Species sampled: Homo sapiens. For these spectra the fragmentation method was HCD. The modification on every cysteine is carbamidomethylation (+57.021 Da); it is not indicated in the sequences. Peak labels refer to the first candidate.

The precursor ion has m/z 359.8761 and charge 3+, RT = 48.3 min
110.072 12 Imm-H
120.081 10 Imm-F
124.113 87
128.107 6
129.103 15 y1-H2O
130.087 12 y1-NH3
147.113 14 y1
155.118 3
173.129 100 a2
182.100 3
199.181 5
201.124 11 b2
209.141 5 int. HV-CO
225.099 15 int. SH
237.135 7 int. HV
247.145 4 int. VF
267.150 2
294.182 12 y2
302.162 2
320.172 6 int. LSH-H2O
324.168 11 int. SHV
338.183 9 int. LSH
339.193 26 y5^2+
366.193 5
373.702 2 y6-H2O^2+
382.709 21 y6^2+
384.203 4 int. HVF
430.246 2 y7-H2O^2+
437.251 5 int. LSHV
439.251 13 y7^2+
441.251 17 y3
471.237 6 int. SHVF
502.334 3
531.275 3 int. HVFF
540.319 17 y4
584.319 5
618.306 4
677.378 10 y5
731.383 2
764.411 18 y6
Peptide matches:
* SLLSHVFFK | very strong
PTMs: none; Monoisotopic mass: 1076.6019 Da; Matched intensity: 75%; Backbone bonds with an ion: 7 of 8; Species: Homo sapiens